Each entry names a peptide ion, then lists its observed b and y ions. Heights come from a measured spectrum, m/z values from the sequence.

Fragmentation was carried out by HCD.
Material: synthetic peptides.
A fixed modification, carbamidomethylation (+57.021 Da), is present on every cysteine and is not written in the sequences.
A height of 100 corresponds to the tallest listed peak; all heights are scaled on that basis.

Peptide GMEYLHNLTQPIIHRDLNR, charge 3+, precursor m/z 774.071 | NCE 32
175.119 15 y1
189.069 18 b2
318.112 36 b3
402.246 16 y3
481.175 13 b4
517.273 3 y4
567.331 12 y9^2
594.259 7 b5
681.884 20 y11^2
731.318 15 b6
738.426 30 y12^2
795.447 94 y13^2
845.361 3 b7
863.977 100 y14^2
920.519 29 y15^2
958.445 3 b8
1002.050 12 y16^2
1066.572 8 y17^2

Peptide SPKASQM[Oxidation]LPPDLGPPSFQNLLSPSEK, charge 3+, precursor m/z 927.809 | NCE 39
147.113 27 y1
157.097 40 b3^2
185.092 59 b2
276.155 15 y2
363.187 24 y3
460.240 100 y4
547.272 69 y5
599.315 5 b6
660.356 23 y6
722.378 26 y13^2
773.440 16 y7
859.434 8 b8
887.483 16 y8
956.487 14 b9
1015.542 8 y9
1162.610 11 y10
1168.567 6 b11
1249.642 8 y11
1338.672 6 b13
1346.695 14 y12
1347.694 13 y25^2
1443.748 8 y13
1500.769 6 y14

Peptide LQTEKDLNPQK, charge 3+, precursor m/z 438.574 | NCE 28
147.113 8 y1
186.616 2 y3^2
242.150 23 b2
275.171 2 y2
343.198 1 b3
358.185 1 b6^2
372.224 30 y3
421.740 17 y7^2
471.748 1 b8^2
472.240 1 b4
486.261 12 y8^2
486.267 12 y4
536.785 100 y9^2
599.351 7 y5
600.815 26 y10^2
714.378 13 y6
715.362 7 b6
828.446 2 b7
842.473 12 y7
942.489 2 b8

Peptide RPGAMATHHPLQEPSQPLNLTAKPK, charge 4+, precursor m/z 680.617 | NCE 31
147.113 5 y1
244.166 25 y2
254.161 2 b2
372.261 7 y3
386.240 3 y7^2
411.706 2 b8^2
433.224 6 b12^3
443.298 8 y4
476.238 13 b13^3
480.235 20 b9^2
491.308 38 y9^2
508.589 15 b14^3
528.761 4 b10^2
537.600 13 b15^3
544.345 25 y5
580.286 8 b16^3
584.297 5 b6
585.303 20 b11^2
612.637 3 b17^3
633.355 3 y17^3
647.380 5 y12^2
649.333 40 b12^2
650.332 9 b18^3
657.429 16 y6
685.345 4 b7
688.346 1 b19^3
713.854 100 b13^2
726.041 2 b20^3
762.380 7 b14^2
771.472 44 y7
805.896 20 b15^2
822.404 31 b8
858.452 1 b24^3
869.926 59 b16^2
880.999 8 y16^2
884.556 11 y8
918.452 2 b17^2
959.463 30 b9
974.994 3 b18^2
981.609 45 y9
1032.016 3 b19^2
1169.600 2 b11
1169.620 2 y21^2
1196.700 2 y11
1293.753 3 y12
1297.658 1 b12
1426.701 1 b13